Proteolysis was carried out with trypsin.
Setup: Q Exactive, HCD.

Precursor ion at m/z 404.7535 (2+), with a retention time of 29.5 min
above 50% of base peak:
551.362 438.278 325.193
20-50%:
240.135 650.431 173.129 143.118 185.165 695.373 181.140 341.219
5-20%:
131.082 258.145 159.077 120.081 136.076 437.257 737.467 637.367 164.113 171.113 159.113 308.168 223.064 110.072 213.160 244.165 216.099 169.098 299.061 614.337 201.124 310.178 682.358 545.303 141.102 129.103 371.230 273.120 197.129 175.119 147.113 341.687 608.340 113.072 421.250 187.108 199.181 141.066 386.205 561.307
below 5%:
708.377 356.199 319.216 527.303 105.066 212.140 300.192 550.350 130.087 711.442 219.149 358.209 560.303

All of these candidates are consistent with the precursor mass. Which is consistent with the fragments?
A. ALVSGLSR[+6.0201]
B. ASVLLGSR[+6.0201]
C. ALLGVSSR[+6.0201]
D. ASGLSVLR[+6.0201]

Option B, ASVLLGSR[+6.0201].

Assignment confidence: firm, 99%
Explained peaks:
- y5, 551.362
- y4, 438.278
- y3, 325.193
- b3-H2O, 240.135
- y6, 650.431
- int. LG-CO, 143.118
- int. VL-CO, 185.165
- y1, 181.140
- a2, 131.082
- b3, 258.145
- b2, 159.077
- y7, 737.467
- y1-NH3, 164.113
- int. LG, 171.113
- int. SV-CO, 159.113
- y3-NH3, 308.168
- int. VL, 213.160
- int. SV-H2O, 169.098
- b4, 371.230
- y4-NH3, 421.250
- int. SV, 187.108
- b2-H2O, 141.066
- int. SVL, 300.192